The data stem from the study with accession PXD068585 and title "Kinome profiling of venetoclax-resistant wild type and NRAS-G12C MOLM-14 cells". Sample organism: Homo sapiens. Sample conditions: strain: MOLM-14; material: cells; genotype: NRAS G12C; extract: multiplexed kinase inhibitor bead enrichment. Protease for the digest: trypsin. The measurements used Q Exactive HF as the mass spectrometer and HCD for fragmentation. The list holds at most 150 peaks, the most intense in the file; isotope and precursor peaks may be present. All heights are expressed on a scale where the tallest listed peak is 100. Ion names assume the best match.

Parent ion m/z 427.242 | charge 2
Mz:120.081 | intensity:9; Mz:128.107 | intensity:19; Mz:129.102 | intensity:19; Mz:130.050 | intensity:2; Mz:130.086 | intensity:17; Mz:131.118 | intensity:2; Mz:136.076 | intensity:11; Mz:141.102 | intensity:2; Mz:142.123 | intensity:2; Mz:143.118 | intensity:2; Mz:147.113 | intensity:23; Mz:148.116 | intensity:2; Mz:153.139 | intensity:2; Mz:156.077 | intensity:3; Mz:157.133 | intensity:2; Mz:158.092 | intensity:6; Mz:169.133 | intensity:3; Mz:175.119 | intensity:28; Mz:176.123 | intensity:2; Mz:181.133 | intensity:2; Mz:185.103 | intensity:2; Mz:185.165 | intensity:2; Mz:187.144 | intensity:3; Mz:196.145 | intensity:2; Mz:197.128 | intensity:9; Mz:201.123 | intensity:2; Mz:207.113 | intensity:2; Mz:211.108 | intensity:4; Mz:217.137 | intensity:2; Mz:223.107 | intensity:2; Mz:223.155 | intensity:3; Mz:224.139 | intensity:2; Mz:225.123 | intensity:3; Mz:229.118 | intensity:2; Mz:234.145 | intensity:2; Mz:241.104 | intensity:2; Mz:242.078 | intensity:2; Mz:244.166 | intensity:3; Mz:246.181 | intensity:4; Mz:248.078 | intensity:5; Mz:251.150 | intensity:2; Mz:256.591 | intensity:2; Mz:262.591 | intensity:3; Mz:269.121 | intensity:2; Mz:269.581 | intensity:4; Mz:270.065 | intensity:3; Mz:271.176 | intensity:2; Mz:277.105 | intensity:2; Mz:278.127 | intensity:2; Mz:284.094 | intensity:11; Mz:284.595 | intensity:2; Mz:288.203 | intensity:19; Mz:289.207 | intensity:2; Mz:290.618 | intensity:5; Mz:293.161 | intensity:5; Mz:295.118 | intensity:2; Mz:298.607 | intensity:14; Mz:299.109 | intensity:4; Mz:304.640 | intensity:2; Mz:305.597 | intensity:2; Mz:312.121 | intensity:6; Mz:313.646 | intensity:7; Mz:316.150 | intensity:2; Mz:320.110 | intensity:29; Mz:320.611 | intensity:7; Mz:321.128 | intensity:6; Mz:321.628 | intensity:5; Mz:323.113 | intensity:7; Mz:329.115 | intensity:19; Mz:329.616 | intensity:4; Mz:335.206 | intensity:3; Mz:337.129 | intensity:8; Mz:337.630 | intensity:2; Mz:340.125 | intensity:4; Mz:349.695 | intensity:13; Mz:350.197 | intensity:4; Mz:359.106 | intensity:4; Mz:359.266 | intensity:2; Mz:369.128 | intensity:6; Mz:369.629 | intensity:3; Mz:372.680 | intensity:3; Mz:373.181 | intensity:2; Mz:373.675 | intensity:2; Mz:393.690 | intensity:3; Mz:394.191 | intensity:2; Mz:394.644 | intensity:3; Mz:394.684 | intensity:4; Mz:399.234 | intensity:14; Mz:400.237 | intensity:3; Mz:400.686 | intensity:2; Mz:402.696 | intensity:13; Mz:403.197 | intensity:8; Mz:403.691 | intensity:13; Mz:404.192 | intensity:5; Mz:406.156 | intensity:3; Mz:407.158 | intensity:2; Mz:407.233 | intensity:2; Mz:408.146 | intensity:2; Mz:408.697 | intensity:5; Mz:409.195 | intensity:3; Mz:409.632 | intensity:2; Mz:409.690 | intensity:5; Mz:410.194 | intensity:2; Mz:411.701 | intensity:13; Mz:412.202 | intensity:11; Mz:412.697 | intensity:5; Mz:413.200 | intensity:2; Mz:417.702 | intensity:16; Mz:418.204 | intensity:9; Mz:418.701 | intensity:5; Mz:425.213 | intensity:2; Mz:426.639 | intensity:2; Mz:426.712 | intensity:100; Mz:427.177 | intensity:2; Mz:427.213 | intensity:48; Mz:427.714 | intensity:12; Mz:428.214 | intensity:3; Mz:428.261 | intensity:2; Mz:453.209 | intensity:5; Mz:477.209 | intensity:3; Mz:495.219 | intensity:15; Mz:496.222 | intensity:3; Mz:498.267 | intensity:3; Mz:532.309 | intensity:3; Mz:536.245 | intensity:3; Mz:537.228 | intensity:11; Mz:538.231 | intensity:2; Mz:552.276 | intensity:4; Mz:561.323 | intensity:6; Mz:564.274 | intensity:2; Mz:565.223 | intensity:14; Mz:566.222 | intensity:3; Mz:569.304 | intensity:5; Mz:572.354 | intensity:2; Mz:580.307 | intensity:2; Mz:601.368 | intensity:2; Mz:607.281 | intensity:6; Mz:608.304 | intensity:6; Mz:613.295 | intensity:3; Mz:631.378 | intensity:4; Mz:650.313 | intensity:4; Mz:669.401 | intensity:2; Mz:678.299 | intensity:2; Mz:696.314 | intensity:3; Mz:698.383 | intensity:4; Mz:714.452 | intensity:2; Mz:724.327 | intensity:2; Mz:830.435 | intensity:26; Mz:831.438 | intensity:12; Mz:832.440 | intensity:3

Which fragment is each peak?
- y1, 147.113
- y2, 246.181
- y3, 359.266
- y5, 561.323
- y6, 698.383
- y6^2+, 349.695
- b2, 293.161
- b4, 495.219
- b5, 608.304
- y1-H2O, 129.102
- y1-NH3, 130.086
- b4-H2O, 477.209
- a1, 128.107
- a5, 580.307
- y1 iso1, 148.116
- y6^2+ iso1, 350.197
- b4 iso1, 496.222

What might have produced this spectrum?
(+42.01)-IHSDIVK
Assignment confidence: 0.85

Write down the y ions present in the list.
y1, y2, y3, y5 and y6.

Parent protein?
Glycogen phosphorylase, liver form (PYGL, P06737), residues 459 to 465.